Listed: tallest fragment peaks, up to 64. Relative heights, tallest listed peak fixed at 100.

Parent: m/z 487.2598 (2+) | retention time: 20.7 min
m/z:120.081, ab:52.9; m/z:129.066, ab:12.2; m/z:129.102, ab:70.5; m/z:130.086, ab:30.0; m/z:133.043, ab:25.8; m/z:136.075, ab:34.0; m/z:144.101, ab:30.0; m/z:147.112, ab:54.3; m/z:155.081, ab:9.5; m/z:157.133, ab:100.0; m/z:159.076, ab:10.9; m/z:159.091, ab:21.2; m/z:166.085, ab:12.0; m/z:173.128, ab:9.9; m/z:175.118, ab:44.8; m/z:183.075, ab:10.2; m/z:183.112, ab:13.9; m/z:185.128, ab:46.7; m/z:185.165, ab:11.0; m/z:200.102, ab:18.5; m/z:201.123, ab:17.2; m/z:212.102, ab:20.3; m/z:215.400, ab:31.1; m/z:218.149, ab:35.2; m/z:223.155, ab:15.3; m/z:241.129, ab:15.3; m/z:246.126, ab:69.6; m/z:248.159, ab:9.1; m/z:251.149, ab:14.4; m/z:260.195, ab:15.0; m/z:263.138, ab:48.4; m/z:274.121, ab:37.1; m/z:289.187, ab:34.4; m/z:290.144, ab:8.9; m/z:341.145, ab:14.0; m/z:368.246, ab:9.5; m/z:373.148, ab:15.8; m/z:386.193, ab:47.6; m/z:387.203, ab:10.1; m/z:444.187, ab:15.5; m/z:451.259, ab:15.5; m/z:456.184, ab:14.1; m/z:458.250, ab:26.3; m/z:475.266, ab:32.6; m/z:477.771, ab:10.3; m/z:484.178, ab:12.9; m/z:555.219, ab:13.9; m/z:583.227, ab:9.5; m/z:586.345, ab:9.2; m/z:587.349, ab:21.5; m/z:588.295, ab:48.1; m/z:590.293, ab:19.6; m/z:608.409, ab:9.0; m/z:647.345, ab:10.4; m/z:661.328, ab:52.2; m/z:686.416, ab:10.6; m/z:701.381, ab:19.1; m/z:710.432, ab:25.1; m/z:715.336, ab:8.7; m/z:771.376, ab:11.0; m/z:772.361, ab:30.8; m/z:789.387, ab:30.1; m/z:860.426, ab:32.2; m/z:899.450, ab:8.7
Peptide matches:
  LAQADWAAK, 0.99
PTMs: none; Chemical formula: C44H68N12O13; Explained intensity: 44%; Bond coverage: 8 of 8; Protein: Myosin-9 (Myh9, Q8VDD5); Position in protein: 21-29; Species: Mus musculus; Precursor neutral mass: 972.505 Da; Termini: one end was not made by the enzyme; Residues whose order the peaks leave open: none
Fragment assignments:
147.112,y1
218.149,y2
289.187,y3
475.266,y4
590.293,y5
661.328,y6
789.387,y7
860.426,y8
185.128,b2
129.102,y1-H2O
130.086,y1-NH3
201.123,y2-NH3
771.376,y7-H2O
772.361,y7-NH3
386.193,y7-H2O 2+
157.133,a2
373.148,ADW internal
444.187,ADWA internal
159.091,immonium W

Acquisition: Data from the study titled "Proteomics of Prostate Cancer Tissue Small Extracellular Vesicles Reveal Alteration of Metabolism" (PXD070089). The sample was obtained from Mus musculus. Conditions of this sample: material: prostate tissue small extracellular vesicles; extract: ultracentrifugation with iodixanol density cushion. Digestion: trypsin. Fragmentation: HCD; instrument: Q Exactive HF.